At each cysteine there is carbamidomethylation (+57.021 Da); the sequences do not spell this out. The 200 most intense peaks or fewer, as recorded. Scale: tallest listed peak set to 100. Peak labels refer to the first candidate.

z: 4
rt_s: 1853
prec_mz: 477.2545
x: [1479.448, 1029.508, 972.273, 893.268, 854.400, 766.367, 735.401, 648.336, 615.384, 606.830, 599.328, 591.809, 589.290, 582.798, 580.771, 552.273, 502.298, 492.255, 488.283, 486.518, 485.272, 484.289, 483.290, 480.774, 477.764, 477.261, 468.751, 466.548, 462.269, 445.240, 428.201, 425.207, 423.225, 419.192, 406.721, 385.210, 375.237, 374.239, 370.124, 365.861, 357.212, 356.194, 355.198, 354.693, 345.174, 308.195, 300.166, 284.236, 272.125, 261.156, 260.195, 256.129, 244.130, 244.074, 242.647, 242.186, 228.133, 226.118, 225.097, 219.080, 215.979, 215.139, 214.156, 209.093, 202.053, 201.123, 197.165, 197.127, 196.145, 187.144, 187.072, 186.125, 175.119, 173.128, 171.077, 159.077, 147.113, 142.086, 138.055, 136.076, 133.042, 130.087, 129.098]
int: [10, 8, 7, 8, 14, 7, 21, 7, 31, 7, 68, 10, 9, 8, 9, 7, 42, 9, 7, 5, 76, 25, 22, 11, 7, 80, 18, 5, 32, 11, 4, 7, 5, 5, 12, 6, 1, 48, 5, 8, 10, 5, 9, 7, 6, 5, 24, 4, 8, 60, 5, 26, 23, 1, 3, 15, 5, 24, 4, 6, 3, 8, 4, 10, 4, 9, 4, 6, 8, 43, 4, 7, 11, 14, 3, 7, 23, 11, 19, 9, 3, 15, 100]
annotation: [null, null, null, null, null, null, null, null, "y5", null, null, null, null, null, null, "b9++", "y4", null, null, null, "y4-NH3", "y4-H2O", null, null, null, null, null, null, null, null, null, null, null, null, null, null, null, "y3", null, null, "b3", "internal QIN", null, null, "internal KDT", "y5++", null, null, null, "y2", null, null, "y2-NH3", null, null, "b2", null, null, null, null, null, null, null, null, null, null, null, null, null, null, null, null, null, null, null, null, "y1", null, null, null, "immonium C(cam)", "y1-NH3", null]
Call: IKDIEKDTCTSIQINK, probability 0.99
Formula: C80H140N22O29S
Calculated mass: 1904.9877 Da
Explained intensity: 31%
Cleavages seen: 8 of 15
Order taken from the database: I1-K2, I4-C9, T10-S11

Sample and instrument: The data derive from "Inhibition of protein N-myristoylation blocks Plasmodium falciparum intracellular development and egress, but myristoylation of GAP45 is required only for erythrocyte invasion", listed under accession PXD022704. Origin (species): Plasmodium falciparum 3D7. Sample conditions: strain: 3D7; material: schizont-stage parasites (saponin-lysed infected erythrocytes); treatment: vehicle (DMSO); time: 11 hours labelling, 34 to 45 hours post-invasion; medium: RPMI 1640 with Albumax II; extract: YnMyr-labelled proteins, neutravidin enriched. Enzymatic digestion was performed using trypsin. The experiment used Q Exactive as its mass spectrometer.